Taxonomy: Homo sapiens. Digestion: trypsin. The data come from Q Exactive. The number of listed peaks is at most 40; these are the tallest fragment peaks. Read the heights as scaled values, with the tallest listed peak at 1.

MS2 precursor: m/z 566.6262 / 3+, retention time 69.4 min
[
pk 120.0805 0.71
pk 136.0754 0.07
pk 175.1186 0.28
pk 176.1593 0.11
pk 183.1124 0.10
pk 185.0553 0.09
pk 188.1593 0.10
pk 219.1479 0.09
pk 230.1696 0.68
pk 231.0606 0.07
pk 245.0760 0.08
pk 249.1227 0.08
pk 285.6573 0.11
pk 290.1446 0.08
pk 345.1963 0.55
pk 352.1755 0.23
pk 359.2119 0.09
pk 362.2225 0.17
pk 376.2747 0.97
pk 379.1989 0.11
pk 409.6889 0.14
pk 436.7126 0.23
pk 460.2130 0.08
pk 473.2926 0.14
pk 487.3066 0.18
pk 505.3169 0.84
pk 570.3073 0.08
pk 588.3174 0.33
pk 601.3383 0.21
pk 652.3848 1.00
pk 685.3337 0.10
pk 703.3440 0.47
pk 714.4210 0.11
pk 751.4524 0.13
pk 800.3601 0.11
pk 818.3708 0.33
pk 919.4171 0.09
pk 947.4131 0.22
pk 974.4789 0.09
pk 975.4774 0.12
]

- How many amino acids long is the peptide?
  Residue count: 10.

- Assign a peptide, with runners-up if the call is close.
  DK(+229.16)DDDEVFEK(+229.16)
Certainty: 99%
Runners-up: none

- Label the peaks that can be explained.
  y3 652.3848, y1 376.2747, y2 505.3169, imm F 120.0805, cleaved tag 230.1696, b4 703.3440, b3 588.3174, b5 818.3708, b4 2+ 352.1755, b6 947.4131, y2-H2O 487.3066, b2 473.2926, b5 2+ 409.6889, y4 751.4524, b5-H2O 800.3601, b3-H2O 2+ 285.6573, b4-H2O 685.3337, a6 919.4171, b3-H2O 570.3073, internal DE 245.0760, internal DD 231.0606

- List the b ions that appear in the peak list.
  b2, b3, b4, b5 and b6.

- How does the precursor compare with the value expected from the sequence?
  A theoretical m/z of 566.6260 puts the error at +0.4 ppm.

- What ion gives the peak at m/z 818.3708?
  m/z 818.3708, ion b5, the first 5 residues (DKDDD), charge 1+.

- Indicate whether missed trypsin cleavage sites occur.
  Yes: after K2 (1 in all).